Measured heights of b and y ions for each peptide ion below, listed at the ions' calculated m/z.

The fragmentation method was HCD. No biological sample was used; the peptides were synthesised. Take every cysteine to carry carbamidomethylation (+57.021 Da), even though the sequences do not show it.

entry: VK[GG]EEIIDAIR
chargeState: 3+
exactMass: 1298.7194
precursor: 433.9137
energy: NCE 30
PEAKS
- 175.119 [11] (y1)
- 288.203 [6] (y2)
- 294.179 [3] (y5(2+))
- 300.653 [1] (b4(2+))
- 342.214 [6] (b2)
- 359.240 [31] (y3)
- 471.256 [5] (b3)
- 474.267 [100] (y4)
- 587.351 [33] (y5)
- 600.299 [22] (b4)
- 700.435 [2] (y6)
- 713.383 [29] (b5)

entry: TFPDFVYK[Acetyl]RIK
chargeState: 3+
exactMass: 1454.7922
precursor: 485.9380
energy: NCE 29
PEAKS
- 147.113 [2] (y1)
- 249.123 [9] (b2)
- 416.298 [2] (y3)
- 424.771 [1] (y6(2+))
- 498.305 [16] (y7(2+))
- 555.819 [11] (y8(2+))
- 586.404 [5] (y4)
- 604.345 [100] (y9(2+))
- 677.880 [2] (y10(2+))
- 749.467 [16] (y5)
- 848.535 [7] (y6)
- 995.604 [7] (y7)
- 1110.631 [5] (y8)

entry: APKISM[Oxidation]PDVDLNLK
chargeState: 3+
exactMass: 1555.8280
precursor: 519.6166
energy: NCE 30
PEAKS
- 147.113 [23] (y1)
- 169.097 [18] (b2)
- 260.197 [15] (y2)
- 297.192 [10] (b3)
- 322.675 [14] (b6(2+))
- 374.240 [19] (y3)
- 410.276 [13] (b4)
- 428.715 [35] (b8(2+))
- 457.253 [79] (y8(2+))
- 487.324 [44] (y4)
- 497.308 [18] (b5)
- 602.351 [93] (y5)
- 644.344 [65] (b6)
- 694.876 [19] (y12(2+))
- 701.419 [100] (y6)
- 743.403 [31] (y13(2+))
- 816.446 [36] (y7)
- 856.423 [14] (b8)
- 913.499 [88] (y8)

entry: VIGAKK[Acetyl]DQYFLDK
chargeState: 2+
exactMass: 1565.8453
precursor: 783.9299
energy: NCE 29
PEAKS
- 147.113 [15] (y1)
- 213.160 [14] (b2)
- 262.140 [32] (y2)
- 270.181 [15] (b3)
- 341.218 [8] (b4)
- 375.224 [20] (y3)
- 469.313 [1] (b5)
- 522.292 [14] (y4)
- 523.287 [8] (b9(2+))
- 596.822 [5] (b10(2+))
- 613.824 [23] (y9(2+))
- 639.419 [10] (b6)
- 649.343 [16] (y10(2+))
- 677.854 [100] (y11(2+))
- 685.356 [8] (y5)
- 710.877 [2] (b12(2+))
- 734.396 [40] (y12(2+))
- 754.446 [11] (b7)
- 813.414 [13] (y6)
- 882.504 [8] (b8)
- 928.441 [19] (y7)
- 1045.568 [11] (b9)
- 1098.547 [36] (y8)
- 1192.636 [11] (b10)
- 1226.642 [19] (y9)
- 1297.679 [3] (y10)
- 1305.720 [9] (b11)
- 1354.700 [46] (y11)
- 1420.747 [12] (b12)

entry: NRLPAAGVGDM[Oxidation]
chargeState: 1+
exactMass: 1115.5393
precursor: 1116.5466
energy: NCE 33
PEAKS
- 166.053 [3] (y1)
- 271.151 [19] (b2)
- 338.102 [2] (y3)
- 384.235 [18] (b3)
- 552.325 [4] (b5)
- 565.229 [3] (y6)
- 623.362 [4] (b6)
- 680.384 [2] (b7)
- 733.319 [7] (y8)
- 836.474 [4] (b9)
- 951.501 [100] (b10)

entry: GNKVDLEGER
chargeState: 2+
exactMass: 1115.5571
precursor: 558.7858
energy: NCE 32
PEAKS
- 172.072 [4] (b2)
- 175.119 [8] (y1)
- 300.167 [6] (b3)
- 361.183 [14] (y3)
- 399.235 [18] (b4)
- 473.254 [20] (y8(2+))
- 490.226 [12] (y4)
- 514.262 [5] (b5)
- 530.275 [3] (y9(2+))
- 603.310 [34] (y5)
- 718.337 [100] (y6)
- 817.405 [84] (y7)
- 945.500 [10] (y8)

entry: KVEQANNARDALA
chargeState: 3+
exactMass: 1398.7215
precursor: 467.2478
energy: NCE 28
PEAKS
- 203.139 [4] (y2)
- 228.171 [2] (b2)
- 357.213 [2] (b3)
- 392.701 [2] (b7(2+))
- 485.272 [4] (b4)
- 506.270 [2] (b9(2+))
- 545.304 [5] (y5)
- 556.309 [3] (b5)
- 563.784 [17] (b10(2+))
- 599.302 [100] (b11(2+))
- 616.341 [5] (y6)
- 655.844 [66] (b12(2+))
- 670.352 [2] (b6)
- 730.384 [5] (y7)

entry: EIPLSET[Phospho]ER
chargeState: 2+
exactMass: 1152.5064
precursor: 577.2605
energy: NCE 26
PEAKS
- 175.119 [2] (y1)
- 243.134 [6] (b2)
- 304.162 [3] (y2)
- 456.197 [100] (y7(2+))
- 614.218 [1] (y4)
- 701.250 [15] (y5)
- 814.334 [4] (y6)
- 911.387 [29] (y7)

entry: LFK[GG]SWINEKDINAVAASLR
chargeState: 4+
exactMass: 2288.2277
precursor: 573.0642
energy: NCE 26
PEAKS
- 175.119 [2] (y1)
- 259.158 [5] (y5(2+))
- 261.160 [3] (b2)
- 288.203 [1] (y2)
- 308.692 [4] (y6(2+))
- 375.235 [12] (y3)
- 445.250 [2] (b6(2+))
- 446.272 [27] (y4)
- 503.298 [4] (b3)
- 517.309 [100] (y5)
- 534.947 [5] (b12(3+))
- 558.626 [5] (b13(3+))
- 590.330 [1] (b4)
- 616.378 [9] (y6)
- 677.032 [2] (y17(3+))
- 687.415 [2] (y7)
- 688.354 [3] (b10(2+))
- 700.878 [7] (y13(2+))
- 744.896 [6] (b11(2+))
- 757.420 [2] (y14(2+))
- 776.409 [4] (b5)
- 801.458 [1] (y8)
- 801.917 [27] (b12(2+))
- 837.436 [63] (b13(2+))
- 886.970 [7] (b14(2+))
- 889.493 [5] (b6)
- 922.489 [1] (b15(2+))
- 1003.536 [1] (b7)
- 1132.579 [1] (b8)

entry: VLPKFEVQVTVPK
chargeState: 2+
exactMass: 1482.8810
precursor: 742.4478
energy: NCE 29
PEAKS
- 147.113 [4] (y1)
- 213.160 [9] (b2)
- 244.166 [50] (y2)
- 343.234 [4] (y3)
- 444.282 [3] (y4)
- 471.276 [1] (b8(2+))
- 520.811 [1] (b9(2+))
- 543.350 [2] (y5)
- 571.334 [2] (b10(2+))
- 585.376 [1] (b5)
- 587.845 [6] (y10(2+))
- 636.372 [100] (y11(2+))
- 671.409 [3] (y6)
- 692.914 [7] (y12(2+))
- 714.419 [2] (b6)
- 770.477 [3] (y7)
- 813.487 [1] (b7)
- 899.520 [4] (y8)
- 941.545 [2] (b8)
- 1046.588 [12] (y9)
- 1141.662 [2] (b10)
- 1174.683 [2] (y10)
- 1240.730 [3] (b11)
- 1271.736 [7] (y11)

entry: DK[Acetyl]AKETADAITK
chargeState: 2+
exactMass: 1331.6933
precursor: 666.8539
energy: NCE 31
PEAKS
- 147.113 [28] (y1)
- 248.160 [100] (y2)
- 286.140 [65] (b2)
- 357.177 [42] (b3)
- 358.185 [1] (b6(2+))
- 361.245 [12] (y3)
- 432.282 [32] (y4)
- 451.217 [16] (b8(2+))
- 485.272 [2] (b4)
- 486.735 [14] (b9(2+))
- 488.769 [7] (y9(2+))
- 524.288 [11] (y10(2+))
- 547.309 [6] (y5)
- 593.801 [12] (b11(2+))
- 609.340 [37] (y11(2+))
- 614.314 [22] (b5)
- 618.346 [8] (y6)
- 715.362 [7] (b6)
- 719.393 [26] (y7)
- 786.399 [8] (b7)
- 848.436 [41] (y8)
- 901.426 [28] (b8)
- 972.463 [40] (b9)
- 976.531 [39] (y9)
- 1047.568 [45] (y10)
- 1085.547 [22] (b10)
- 1186.595 [5] (b11)

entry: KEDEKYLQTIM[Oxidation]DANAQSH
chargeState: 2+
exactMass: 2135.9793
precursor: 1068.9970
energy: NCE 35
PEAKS
- 156.077 [100] (y1)
- 243.109 [78] (y2)
- 258.145 [16] (b2)
- 371.167 [26] (y3)
- 373.172 [28] (b3)
- 442.204 [24] (y4)
- 502.214 [26] (b4)
- 552.243 [15] (y10(2+))
- 556.247 [21] (y5)
- 627.284 [24] (y6)
- 630.309 [31] (b5)
- 793.373 [29] (b6)
- 906.457 [32] (b7)
- 1034.515 [21] (b8)
- 1103.479 [17] (y10)

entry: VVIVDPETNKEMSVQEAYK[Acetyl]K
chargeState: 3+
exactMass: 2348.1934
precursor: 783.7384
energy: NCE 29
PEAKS
- 147.113 [4] (y1)
- 199.144 [61] (b2)
- 312.228 [22] (b3)
- 317.218 [16] (y2)
- 411.297 [4] (b4)
- 480.282 [11] (y3)
- 526.324 [4] (b5)
- 551.319 [9] (y4)
- 680.361 [10] (y5)
- 748.874 [2] (y12(2+))
- 799.398 [7] (y13(2+))
- 808.420 [10] (y6)
- 863.919 [3] (y14(2+))
- 907.488 [2] (y7)
- 912.446 [100] (y15(2+))
- 969.959 [29] (y16(2+))
- 994.520 [10] (y8)
- 1019.494 [25] (y17(2+))
- 1076.036 [31] (y18(2+))
- 1125.561 [10] (y9)
- 1254.604 [8] (y10)
- 1382.698 [4] (y11)
- 1496.741 [2] (y12)
- 1597.789 [2] (y13)

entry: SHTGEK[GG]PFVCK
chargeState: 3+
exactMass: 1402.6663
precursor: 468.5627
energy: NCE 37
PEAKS
- 147.113 [17] (y1)
- 225.098 [100] (b2)
- 307.143 [83] (y2)
- 325.670 [17] (y5(2+))
- 326.146 [22] (b3)
- 377.678 [2] (b6(2+))
- 383.167 [8] (b4)
- 406.212 [37] (y3)
- 512.210 [25] (b5)
- 553.280 [29] (y4)
- 650.333 [67] (y5)
- 754.348 [2] (b6)